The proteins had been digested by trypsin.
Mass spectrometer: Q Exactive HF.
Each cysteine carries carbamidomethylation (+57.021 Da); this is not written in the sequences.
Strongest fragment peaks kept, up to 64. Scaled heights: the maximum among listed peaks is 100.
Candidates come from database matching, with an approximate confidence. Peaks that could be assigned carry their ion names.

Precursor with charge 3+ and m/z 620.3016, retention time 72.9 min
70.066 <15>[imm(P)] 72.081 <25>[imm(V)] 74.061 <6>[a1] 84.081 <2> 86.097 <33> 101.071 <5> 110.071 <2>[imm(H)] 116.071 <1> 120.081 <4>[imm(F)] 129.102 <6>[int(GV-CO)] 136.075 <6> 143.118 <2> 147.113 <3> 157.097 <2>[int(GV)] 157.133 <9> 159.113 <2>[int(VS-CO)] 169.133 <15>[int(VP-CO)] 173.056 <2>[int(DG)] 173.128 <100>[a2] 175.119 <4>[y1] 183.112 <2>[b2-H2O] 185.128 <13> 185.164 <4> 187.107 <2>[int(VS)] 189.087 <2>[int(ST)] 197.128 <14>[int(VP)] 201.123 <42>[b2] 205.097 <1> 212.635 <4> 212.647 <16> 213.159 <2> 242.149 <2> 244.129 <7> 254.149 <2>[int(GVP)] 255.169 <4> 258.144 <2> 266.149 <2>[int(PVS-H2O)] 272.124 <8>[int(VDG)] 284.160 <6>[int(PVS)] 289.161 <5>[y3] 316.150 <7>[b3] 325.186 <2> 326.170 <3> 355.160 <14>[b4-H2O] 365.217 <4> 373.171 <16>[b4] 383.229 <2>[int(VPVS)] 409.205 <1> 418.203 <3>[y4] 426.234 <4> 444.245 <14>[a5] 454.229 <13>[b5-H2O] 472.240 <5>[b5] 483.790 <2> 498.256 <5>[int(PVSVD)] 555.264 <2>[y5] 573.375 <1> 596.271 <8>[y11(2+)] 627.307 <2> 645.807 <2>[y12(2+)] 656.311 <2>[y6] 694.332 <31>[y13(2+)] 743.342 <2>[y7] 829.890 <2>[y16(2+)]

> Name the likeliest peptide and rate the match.
TVDGVPVSVDFSTHEGGR, probability 0.99

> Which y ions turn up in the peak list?
y1, y3, y4, y5, y6, y7, y11, y12, y13 and y16.

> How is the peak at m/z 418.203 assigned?
Peak at m/z 418.203, assigned y4: the last 4 residues (EGGR), charge 1+.